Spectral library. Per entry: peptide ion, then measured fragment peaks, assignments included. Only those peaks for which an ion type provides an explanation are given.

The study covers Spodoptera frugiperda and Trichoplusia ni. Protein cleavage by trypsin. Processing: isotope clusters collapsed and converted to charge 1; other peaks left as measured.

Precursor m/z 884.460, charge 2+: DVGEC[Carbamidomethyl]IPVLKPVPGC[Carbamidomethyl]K
129.102 339 y1-H2O
133.043 94 imm. C(cam)
147.113 98 y1
169.134 68 internal PV-CO
187.072 124 internal GE
187.108 183 a2
197.128 130 internal PV
215.103 171 b2
242.186 98 internal LK
272.124 118 b3
307.143 68 y2
310.212 139 internal IPV
315.111 62 internal PGC[Carbamidomethyl]
347.102 337 internal GEC[Carbamidomethyl]
383.155 116 b4-H2O
401.167 222 b4
438.308 123 internal PVLK
461.218 768 y4
561.197 117 b5
634.428 280 internal PVLKPV
657.340 446 y6
674.281 56 b6
785.436 141 y7
898.518 89 y8
1094.640 999 y10
1207.724 51 y11
Chance of being right: 99%

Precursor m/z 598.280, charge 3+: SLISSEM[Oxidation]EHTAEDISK
110.071 105 imm. H
129.102 176 y1-H2O
130.086 98 y1-NH3
147.113 173 y1
173.128 999 a2
183.113 31 b2-H2O
201.123 355 b2
216.134 62 y2-H2O
234.145 248 y2
347.228 88 y3
462.256 35 y4
662.335 49 y6
763.383 63 y7
900.441 79 y8
1112.525 41 y10-CH4SO
1392.594 39 y12
1415.627 107 y13-CH4SO
1479.623 113 y13
1528.713 38 y14-CH4SO
Chance of being right: 99%